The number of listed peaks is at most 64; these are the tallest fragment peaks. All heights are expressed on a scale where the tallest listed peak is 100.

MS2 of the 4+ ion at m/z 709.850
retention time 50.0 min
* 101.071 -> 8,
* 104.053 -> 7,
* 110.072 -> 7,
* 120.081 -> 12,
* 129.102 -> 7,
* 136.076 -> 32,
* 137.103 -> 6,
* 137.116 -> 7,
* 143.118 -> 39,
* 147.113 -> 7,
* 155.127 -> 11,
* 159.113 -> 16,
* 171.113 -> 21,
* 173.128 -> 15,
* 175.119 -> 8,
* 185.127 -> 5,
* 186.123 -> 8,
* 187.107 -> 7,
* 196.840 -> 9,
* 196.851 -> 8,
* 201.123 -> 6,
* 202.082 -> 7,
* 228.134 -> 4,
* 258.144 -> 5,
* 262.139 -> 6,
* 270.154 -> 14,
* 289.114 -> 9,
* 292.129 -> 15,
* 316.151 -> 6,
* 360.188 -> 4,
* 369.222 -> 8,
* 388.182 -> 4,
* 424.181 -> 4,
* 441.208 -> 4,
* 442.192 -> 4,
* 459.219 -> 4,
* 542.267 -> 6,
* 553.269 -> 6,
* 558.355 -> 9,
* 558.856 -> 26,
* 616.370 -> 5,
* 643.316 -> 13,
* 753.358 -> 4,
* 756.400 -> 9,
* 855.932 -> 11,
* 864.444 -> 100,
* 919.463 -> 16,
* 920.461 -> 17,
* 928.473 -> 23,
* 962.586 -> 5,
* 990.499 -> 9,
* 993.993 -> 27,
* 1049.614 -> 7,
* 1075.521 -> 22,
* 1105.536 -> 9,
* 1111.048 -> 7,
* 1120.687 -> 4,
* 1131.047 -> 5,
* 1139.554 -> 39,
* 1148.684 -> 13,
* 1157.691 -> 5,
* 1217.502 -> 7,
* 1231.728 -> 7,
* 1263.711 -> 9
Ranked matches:
* AVSSNVGAYMQPGARENIAYLTHTER selected as M+1: 0.90
PTMs: none
Intensity explained: 67%
Cleavages seen: 15 of 25
Protein's organism: Homo sapiens
Observed mass: 2835.371 Da (M+1 peak)
Order not shown by the fragments: A1-V2, S4-N5, P12-I18, H23-E25
Peak labels:
- y(1), 175.119
- y(4), 542.267
- y(5), 643.316
- y(6), 756.400
- y(7), 919.463
- y(8), 990.499
- y(15)++, 864.444
- y(16)++, 928.473
- y(17)++, 993.993
- y(18)++, 1075.521
- y(19)++, 1111.048
- y(20)++, 1139.554
- b(2), 171.113
- b(3), 258.144
- b(5), 459.219
- y(3)-NH3, 388.182
- y(15)-NH3++, 855.932
- y(20)-NH3++, 1131.047
- b(5)-H2O, 441.208
- b(5)-NH3, 442.192
- a(2), 143.118
- int(VS-CO), 159.113
- int(IA), 185.127
- int(VS), 187.107
- int(SN), 202.082
- int(NI), 228.134
- int(SSN), 289.114
- int(GAY), 292.129
- imm(Q), 101.071
- imm(M), 104.053
- imm(H), 110.072
- imm(Y), 136.076
- y(7) 13C, 920.461

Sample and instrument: The sample was obtained from Homo sapiens. Sample conditions: strain: HEK293; material: cells; extract: total proteome; method: SILAC labelling; fraction: 02. The digestion used trypsin. Fragmentation used: HCD.